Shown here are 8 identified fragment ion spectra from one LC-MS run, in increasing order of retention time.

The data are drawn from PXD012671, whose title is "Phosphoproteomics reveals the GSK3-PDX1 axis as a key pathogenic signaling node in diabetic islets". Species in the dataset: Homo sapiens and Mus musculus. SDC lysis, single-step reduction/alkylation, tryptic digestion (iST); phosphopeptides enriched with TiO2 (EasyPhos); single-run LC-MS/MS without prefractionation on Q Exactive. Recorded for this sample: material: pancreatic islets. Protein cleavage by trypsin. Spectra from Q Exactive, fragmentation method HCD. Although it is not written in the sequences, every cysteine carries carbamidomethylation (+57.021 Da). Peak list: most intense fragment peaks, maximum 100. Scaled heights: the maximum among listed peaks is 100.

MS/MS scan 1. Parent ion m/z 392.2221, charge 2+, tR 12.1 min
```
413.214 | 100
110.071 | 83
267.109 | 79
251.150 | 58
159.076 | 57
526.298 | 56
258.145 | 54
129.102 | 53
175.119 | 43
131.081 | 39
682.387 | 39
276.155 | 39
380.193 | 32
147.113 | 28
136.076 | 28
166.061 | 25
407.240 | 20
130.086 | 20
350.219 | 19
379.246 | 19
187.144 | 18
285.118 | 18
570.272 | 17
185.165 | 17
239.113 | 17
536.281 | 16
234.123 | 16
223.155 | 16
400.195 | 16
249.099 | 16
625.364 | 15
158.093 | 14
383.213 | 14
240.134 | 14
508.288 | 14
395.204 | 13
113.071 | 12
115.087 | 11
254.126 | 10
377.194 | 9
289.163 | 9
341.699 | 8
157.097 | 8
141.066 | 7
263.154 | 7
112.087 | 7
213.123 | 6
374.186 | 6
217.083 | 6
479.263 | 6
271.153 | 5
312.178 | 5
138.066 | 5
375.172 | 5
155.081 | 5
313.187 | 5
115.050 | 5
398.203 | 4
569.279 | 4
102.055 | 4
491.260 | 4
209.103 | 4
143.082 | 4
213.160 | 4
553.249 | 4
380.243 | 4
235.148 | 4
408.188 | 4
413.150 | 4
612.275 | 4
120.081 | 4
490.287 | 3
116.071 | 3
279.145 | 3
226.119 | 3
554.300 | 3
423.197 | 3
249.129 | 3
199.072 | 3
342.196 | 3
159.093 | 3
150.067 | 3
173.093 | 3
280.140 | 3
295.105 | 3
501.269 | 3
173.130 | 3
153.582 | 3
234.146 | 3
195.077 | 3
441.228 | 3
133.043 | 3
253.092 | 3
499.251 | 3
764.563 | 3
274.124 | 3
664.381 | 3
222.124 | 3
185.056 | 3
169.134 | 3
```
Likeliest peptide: TGVIHEK, 99%
Mods: none
Chemical formula: C34H58N10O11
What each peak is: [(413.214, "y3"), (110.071, "imm. H"), (267.109, "HE internal"), (251.150, "IH internal"), (159.076, "b2"), (526.298, "y4"), (258.145, "b3"), (129.102, "y1-H2O"), (131.081, "a2"), (682.387, "y6"), (276.155, "y2"), (380.193, "IHE internal"), (147.113, "y1"), (407.240, "GVIH internal"), (130.086, "y1-NH3"), (350.219, "VIH internal"), (185.165, "VI-CO internal"), (239.113, "HE-CO internal"), (223.155, "IH-CO internal"), (249.099, "HE-H2O internal"), (625.364, "y5"), (383.213, "parent-H2O 2+"), (240.134, "b3-H2O"), (508.288, "b5"), (395.204, "y3-H2O"), (341.699, "y6 2+"), (157.097, "GV internal"), (141.066, "b2-H2O"), (479.263, "VIHE internal"), (313.187, "y5 2+"), (102.055, "imm. E"), (213.160, "VI internal"), (664.381, "y6-H2O")]

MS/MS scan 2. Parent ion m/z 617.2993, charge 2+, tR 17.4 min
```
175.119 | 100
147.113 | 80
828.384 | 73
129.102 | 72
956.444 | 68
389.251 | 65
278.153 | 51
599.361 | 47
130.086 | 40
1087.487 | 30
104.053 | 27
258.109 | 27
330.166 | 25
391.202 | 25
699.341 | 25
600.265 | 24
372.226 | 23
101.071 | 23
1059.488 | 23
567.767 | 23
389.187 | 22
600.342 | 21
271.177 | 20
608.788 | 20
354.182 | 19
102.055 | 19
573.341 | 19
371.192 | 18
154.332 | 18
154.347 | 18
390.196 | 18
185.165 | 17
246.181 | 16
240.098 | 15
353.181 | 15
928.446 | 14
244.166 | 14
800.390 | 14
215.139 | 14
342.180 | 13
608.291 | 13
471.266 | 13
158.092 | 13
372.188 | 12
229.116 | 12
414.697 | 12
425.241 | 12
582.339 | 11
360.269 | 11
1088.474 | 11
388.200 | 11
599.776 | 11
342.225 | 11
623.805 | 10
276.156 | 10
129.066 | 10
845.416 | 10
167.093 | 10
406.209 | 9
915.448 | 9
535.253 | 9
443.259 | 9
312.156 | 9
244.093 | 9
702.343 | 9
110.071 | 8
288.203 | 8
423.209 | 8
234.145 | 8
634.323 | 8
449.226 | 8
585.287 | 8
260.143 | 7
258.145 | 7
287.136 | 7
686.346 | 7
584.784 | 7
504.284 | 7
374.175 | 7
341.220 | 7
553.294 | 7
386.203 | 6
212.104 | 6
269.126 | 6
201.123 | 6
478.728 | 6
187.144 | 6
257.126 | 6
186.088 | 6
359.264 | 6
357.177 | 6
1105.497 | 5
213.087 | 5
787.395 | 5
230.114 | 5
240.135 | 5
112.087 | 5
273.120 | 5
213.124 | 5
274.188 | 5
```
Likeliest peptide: GQREEVEQMK, 99%
Mods: none
Chemical formula: C49H84N16O19S
What each peak is: [(147.113, "y1"), (828.384, "b7"), (129.102, "y1-H2O"), (956.444, "b8"), (278.153, "y2"), (130.086, "y1-NH3"), (1087.487, "b9"), (104.053, "imm. M"), (699.341, "b6"), (600.265, "b5"), (101.071, "imm. Q"), (1059.488, "a9"), (389.187, "y3-NH3"), (608.788, "parent-NH3 2+"), (102.055, "imm. E"), (928.446, "a8"), (800.390, "a7"), (608.291, "parent-H2O 2+"), (158.092, "a2"), (414.697, "b7 2+"), (388.200, "y3-H2O"), (406.209, "y3"), (535.253, "y4"), (634.323, "y5"), (260.143, "y2-H2O"), (478.728, "b8 2+"), (186.088, "b2"), (357.177, "VEQ internal"), (112.087, "imm. R-NH3")]

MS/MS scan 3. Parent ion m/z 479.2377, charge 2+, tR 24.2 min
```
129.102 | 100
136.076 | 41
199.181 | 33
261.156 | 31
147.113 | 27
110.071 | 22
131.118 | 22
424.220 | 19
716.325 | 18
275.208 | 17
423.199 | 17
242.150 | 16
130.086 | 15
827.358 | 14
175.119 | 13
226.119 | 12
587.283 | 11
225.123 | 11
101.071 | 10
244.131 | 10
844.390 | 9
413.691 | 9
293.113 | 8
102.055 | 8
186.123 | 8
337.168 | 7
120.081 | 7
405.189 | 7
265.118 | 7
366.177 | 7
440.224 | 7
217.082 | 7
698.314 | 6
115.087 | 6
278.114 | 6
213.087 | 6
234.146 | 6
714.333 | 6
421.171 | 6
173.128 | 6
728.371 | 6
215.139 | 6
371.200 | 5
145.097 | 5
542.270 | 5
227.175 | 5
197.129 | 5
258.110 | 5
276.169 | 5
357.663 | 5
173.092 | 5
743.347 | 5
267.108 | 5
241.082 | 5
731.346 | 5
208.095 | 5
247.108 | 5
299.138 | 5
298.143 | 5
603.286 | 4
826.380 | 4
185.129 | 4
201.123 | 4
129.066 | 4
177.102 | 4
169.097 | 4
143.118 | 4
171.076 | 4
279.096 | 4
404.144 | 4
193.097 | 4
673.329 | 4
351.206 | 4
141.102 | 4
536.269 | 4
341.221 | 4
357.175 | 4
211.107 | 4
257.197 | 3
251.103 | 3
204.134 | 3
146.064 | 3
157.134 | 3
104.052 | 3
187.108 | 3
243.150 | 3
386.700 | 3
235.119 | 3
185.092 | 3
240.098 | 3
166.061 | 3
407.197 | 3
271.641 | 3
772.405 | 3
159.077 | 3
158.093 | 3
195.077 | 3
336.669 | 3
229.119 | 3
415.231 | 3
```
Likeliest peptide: IQEYYNK, 99%
Mods: none
Chemical formula: C44H64N10O14
What each peak is: [(129.102, "y1-H2O"), (136.076, "imm. Y"), (261.156, "y2"), (147.113, "y1"), (424.220, "y3"), (716.325, "y5"), (242.150, "b2"), (130.086, "y1-NH3"), (827.358, "y6-NH3"), (587.283, "y4"), (225.123, "b2-NH3"), (101.071, "imm. Q"), (244.131, "y2-NH3"), (844.390, "y6"), (413.691, "y6-H2O 2+"), (102.055, "imm. E"), (698.314, "y5-H2O"), (421.171, "QEY internal"), (826.380, "y6-H2O"), (407.197, "y3-NH3")]

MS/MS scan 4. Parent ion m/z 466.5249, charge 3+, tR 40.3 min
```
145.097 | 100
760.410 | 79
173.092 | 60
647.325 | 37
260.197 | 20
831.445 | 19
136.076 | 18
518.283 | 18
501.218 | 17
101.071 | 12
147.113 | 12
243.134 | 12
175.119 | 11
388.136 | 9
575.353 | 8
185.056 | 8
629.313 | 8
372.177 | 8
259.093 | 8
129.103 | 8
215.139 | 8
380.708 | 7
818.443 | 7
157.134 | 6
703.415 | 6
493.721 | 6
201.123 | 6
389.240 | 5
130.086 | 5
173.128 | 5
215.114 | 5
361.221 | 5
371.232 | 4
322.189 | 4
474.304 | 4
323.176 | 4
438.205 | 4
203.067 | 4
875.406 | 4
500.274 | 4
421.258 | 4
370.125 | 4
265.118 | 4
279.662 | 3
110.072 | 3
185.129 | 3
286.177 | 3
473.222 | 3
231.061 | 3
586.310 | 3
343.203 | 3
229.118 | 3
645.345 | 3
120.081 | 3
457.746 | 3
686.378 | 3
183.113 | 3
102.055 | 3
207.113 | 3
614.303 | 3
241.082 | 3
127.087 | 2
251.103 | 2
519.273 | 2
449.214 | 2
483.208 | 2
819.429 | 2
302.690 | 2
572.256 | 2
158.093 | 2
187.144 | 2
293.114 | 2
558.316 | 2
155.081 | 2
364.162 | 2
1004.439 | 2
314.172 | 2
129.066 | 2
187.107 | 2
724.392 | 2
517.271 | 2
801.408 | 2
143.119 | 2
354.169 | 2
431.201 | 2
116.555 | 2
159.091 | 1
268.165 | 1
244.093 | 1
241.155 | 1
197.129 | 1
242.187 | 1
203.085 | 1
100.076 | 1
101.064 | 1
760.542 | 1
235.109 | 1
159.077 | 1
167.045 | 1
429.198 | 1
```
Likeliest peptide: DDYEDDSHVFR, 90%
Mods: none
Chemical formula: C59H80N16O24
What each peak is: [(136.076, "imm. Y"), (175.119, "y1"), (372.177, "y6-NH3 2+"), (493.721, "y8-H2O 2+"), (322.189, "y2"), (323.176, "y5 2+"), (438.205, "y7 2+"), (203.067, "a2"), (875.406, "y7"), (421.258, "y3"), (279.662, "y4 2+"), (110.072, "imm. H"), (231.061, "b2"), (645.345, "y5"), (120.081, "imm. F"), (102.055, "imm. E"), (158.093, "y1-NH3"), (558.316, "y4"), (1004.439, "y8"), (314.172, "y5-H2O 2+"), (429.198, "y7-H2O 2+")]
Likely co-fragmented peptide: LDQTLSVR/2 at m/z 466.26, with b2 229.118, y3 361.221, y4 474.304, y5 575.353, y6 703.415, y7 818.443

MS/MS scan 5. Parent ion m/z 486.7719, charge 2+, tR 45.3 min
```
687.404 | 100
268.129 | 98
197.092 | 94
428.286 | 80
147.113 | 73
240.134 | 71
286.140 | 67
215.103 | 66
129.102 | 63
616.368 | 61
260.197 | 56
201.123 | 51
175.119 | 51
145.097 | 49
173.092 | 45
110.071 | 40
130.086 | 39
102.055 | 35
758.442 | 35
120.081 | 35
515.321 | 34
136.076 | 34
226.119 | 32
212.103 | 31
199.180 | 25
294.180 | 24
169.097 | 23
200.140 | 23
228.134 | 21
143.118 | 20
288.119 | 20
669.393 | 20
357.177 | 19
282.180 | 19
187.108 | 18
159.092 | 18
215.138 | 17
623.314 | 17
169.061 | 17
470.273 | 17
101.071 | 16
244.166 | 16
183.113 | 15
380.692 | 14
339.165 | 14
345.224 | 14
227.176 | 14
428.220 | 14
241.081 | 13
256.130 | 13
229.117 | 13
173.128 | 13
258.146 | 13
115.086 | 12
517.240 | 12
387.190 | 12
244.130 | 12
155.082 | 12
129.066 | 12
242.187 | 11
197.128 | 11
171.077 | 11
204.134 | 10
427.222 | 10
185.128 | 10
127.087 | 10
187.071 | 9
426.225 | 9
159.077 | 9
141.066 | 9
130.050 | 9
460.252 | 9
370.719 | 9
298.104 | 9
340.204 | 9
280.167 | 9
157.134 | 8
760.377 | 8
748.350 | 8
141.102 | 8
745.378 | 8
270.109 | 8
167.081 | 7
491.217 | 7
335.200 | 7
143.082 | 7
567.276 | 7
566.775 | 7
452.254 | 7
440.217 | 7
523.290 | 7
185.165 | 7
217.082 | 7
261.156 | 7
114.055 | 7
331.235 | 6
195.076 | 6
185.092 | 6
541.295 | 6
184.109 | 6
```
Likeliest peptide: [Acetyl]-ATAATSPALK, 99%
Mods: acetylation on the N-terminus
Chemical formula: C42H73N11O15
What each peak is: [(687.404, "y7"), (268.129, "b3-H2O"), (197.092, "b2-H2O"), (428.286, "y4"), (147.113, "y1"), (286.140, "b3"), (215.103, "b2"), (129.102, "y1-H2O"), (616.368, "y6"), (260.197, "y2"), (145.097, "TA-CO internal"), (173.092, "TA internal"), (130.086, "y1-NH3"), (758.442, "y8"), (515.321, "y5"), (226.119, "TAA-H2O internal"), (169.097, "PA internal"), (669.393, "y7-H2O"), (357.177, "b4"), (282.180, "PAL internal"), (187.108, "a2"), (339.165, "b4-H2O"), (256.130, "SPA internal"), (258.146, "a3"), (115.086, "AA-CO internal"), (244.130, "TAA internal"), (155.082, "TA-H2O internal"), (242.187, "y2-H2O"), (185.128, "AL internal"), (370.719, "y8-H2O 2+"), (157.134, "AL-CO internal"), (141.102, "PA-CO internal"), (167.081, "SP-H2O internal"), (335.200, "y7-H2O 2+"), (143.082, "AA internal"), (440.217, "b5-H2O"), (114.055, "b1"), (331.235, "y3"), (185.092, "SP internal")]

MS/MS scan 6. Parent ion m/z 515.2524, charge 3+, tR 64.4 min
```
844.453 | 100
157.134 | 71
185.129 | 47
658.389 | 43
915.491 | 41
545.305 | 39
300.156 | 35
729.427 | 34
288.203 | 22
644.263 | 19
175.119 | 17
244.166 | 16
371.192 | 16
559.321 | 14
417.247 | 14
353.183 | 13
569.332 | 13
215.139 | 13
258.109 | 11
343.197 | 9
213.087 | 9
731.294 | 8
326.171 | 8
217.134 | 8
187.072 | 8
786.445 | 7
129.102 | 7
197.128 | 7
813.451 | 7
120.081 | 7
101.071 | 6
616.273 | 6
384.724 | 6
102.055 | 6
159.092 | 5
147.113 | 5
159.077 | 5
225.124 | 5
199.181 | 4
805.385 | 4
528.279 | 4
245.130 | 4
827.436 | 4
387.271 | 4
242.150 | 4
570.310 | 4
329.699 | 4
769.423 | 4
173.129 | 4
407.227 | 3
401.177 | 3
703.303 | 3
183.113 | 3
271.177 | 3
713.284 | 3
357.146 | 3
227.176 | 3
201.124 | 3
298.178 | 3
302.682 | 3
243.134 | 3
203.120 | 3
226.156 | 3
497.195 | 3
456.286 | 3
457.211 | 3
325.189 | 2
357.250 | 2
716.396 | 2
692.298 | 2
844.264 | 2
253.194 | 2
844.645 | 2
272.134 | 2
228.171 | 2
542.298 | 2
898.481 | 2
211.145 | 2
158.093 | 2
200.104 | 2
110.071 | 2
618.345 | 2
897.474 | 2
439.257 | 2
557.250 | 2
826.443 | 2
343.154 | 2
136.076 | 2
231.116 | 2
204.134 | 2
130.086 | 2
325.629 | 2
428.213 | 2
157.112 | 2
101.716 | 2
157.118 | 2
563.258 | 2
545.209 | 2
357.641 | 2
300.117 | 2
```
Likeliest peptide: RDENESPFPDIPK, 90%
Mods: none
Chemical formula: C67H102N18O24
What each peak is: [(644.263, "b5"), (244.166, "y2"), (569.332, "y5"), (731.294, "b6"), (129.102, "y1-H2O"), (813.451, "y7"), (120.081, "imm. F"), (102.055, "imm. E"), (147.113, "y1"), (407.227, "y7 2+"), (401.177, "b3"), (703.303, "a6"), (713.284, "b6-H2O"), (357.146, "b6-H2O 2+"), (226.156, "y2-H2O"), (357.250, "y3"), (716.396, "y6"), (272.134, "b2"), (130.086, "y1-NH3"), (357.641, "b6-NH3 2+")]
Likely co-fragmented peptide: LADALQELR/2 at m/z 514.79, with y1 175.119, b2 185.129, y2 288.203, b3 300.156, b4 371.192, y3 417.247, y4 545.305, y5 658.389, y6 729.427, y7 844.453, y8 915.491

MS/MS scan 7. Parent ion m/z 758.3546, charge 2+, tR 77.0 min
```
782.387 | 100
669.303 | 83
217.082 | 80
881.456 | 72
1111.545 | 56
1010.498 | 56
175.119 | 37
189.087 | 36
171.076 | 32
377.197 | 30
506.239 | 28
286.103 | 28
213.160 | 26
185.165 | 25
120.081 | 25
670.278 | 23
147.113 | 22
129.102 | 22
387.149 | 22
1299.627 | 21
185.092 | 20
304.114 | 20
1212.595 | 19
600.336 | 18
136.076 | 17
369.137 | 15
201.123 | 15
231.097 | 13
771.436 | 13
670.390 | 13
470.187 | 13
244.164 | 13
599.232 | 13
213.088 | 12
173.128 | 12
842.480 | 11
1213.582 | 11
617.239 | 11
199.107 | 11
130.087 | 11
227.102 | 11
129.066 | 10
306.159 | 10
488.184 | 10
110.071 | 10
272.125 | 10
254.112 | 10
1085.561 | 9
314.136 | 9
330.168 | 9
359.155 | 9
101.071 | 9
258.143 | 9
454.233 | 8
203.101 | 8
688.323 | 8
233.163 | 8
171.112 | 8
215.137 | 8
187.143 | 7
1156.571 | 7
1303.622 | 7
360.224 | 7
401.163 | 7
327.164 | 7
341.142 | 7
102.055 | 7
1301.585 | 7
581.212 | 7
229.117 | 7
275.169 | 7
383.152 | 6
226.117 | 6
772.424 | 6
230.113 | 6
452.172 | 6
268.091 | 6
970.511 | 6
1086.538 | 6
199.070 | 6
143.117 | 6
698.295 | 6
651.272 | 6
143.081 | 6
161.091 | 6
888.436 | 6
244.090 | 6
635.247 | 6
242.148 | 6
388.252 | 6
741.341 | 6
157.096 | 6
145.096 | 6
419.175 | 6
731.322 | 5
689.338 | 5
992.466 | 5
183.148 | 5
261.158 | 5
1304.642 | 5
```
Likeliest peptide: TDSTTEVIYEAMR, 99%
Mods: none
Chemical formula: C63H102N16O25S
What each peak is: [(782.387, "y6"), (669.303, "y5"), (217.082, "b2"), (881.456, "y7"), (1111.545, "y9"), (1010.498, "y8"), (175.119, "y1"), (189.087, "a2"), (377.197, "y3"), (506.239, "y4"), (286.103, "b3-H2O"), (213.160, "VI internal"), (185.165, "VI-CO internal"), (387.149, "b4-H2O"), (1299.627, "y11"), (185.092, "TT-H2O internal"), (304.114, "b3"), (1212.595, "y10"), (136.076, "imm. Y"), (201.123, "EV-CO internal"), (231.097, "TE internal"), (213.088, "TE-H2O internal"), (617.239, "b6-H2O"), (306.159, "y2"), (330.168, "TEV internal"), (203.101, "TT internal"), (102.055, "imm. E"), (229.117, "EV internal"), (199.070, "b2-H2O"), (635.247, "b6"), (419.175, "STTE internal"), (992.466, "b9-H2O")]

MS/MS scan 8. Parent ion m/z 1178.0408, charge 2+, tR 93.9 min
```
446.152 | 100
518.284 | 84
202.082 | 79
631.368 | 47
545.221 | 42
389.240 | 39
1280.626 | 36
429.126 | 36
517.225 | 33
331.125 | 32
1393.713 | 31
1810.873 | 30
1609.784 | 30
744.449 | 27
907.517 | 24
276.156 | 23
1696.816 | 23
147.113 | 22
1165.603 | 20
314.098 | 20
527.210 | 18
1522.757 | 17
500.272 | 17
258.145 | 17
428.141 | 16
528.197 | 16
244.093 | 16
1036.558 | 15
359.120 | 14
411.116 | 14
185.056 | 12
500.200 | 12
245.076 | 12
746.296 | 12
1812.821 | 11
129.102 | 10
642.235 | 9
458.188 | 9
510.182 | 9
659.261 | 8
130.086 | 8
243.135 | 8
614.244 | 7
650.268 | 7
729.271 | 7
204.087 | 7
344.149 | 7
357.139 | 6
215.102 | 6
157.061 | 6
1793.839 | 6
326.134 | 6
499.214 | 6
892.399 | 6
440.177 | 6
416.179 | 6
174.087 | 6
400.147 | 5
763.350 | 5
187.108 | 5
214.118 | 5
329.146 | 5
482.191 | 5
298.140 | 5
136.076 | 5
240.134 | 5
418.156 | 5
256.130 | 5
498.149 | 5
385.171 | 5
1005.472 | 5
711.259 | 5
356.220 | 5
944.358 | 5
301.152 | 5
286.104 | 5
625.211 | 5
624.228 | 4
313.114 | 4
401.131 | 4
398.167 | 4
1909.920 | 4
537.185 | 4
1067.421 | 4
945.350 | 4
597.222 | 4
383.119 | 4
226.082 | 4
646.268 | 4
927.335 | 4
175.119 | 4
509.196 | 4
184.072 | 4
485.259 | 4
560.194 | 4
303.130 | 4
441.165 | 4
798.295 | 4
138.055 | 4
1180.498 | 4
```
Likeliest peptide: SNEDVNSSELDEEYLIELEK, 99%
Mods: none
Chemical formula: C99H155N23O43
What each peak is: [(446.152, "b4"), (518.284, "y4"), (202.082, "b2"), (631.368, "y5"), (545.221, "b5"), (389.240, "y3"), (1280.626, "y10"), (429.126, "b4-NH3"), (517.225, "a5"), (331.125, "b3"), (1393.713, "y11"), (1810.873, "y15"), (1609.784, "y13"), (744.449, "y6"), (907.517, "y7"), (276.156, "y2"), (1696.816, "y14"), (147.113, "y1"), (1165.603, "y9"), (314.098, "b3-NH3"), (527.210, "b5-H2O"), (1522.757, "y12"), (500.272, "y4-H2O"), (258.145, "y2-H2O"), (428.141, "b4-H2O"), (528.197, "b5-NH3"), (244.093, "NE internal"), (1036.558, "y8"), (359.120, "NED internal"), (185.056, "b2-NH3"), (245.076, "ED internal"), (746.296, "b7"), (129.102, "y1-H2O"), (642.235, "b6-NH3"), (458.188, "NEDV internal"), (659.261, "b6"), (130.086, "y1-NH3"), (243.135, "EL internal"), (729.271, "b7-NH3"), (215.102, "DV internal"), (1793.839, "y15-NH3"), (416.179, "DVNS internal"), (174.087, "a2"), (187.108, "DV-CO internal"), (214.118, "VN internal"), (329.146, "DVN internal"), (136.076, "imm. Y"), (418.156, "a4"), (356.220, "LIE internal"), (944.358, "b9-H2O"), (301.152, "VNS internal"), (313.114, "b3-H2O"), (1909.920, "y16"), (537.185, "DEEY internal"), (945.350, "b9-NH3"), (226.082, "NE-H2O internal"), (184.072, "b2-H2O"), (485.259, "IELE internal"), (303.130, "a3")]